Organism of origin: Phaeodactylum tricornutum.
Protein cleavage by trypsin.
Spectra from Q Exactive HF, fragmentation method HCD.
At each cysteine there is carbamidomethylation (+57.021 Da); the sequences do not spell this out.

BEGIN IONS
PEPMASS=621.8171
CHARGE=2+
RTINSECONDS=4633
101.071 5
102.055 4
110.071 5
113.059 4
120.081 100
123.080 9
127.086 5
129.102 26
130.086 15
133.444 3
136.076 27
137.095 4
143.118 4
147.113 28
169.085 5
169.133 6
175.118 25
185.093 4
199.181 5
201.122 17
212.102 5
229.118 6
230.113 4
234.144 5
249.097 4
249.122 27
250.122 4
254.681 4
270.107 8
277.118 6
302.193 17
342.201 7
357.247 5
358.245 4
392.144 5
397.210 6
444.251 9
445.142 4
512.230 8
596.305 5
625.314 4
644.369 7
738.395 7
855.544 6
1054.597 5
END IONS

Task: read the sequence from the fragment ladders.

The uncharged mass of the precursor at m/z 621.8171 (2+) is 1241.620 Da.

y-ion series, C-terminus onward, starting at 19.018 (water plus a proton):
y1 147.113: +128.095 = K
y2 234.144: +87.031 = S
y3 397.210: +163.066 = Y
y4 512.230: +115.020 = D
y5 625.314: +113.084 = L/I
y6 738.395: +113.081 = L/I
Remaining mass between the last y ion and MH+: 504.23 = a gap of unknown composition

Take a proton (1.007) as the start and read the b series from the N-terminus:
b2 277.118: +276.111 = maybe E + F; order not shown
b3 392.144: +115.026 = D

Joining the ladders at b 392.144 and y 738.395: 113.10 = L/I

Result: [276.111 Da]DLLLDYSK, incomplete where a mass is shown. Read L as L or I.

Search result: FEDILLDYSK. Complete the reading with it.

Gap 276.111 -> FE (276.111)
Peptide mass: 1241.618 Da (calculated).

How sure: very strong, 99%
Assignments: y1 +K 147.113; y2 +S 234.144; y3 +Y 397.210; y4 +D 512.230; y5 +L 625.314; y6 +L 738.395; b2 +FE 277.118; b3 +D 392.144; y1-H2O 129.102; y1-NH3 130.086; a2 249.122; internal DI-CO 201.122; internal DI 229.118; internal DIL 342.201; Imm-E 102.055; Imm-F 120.081; Imm-Y 136.076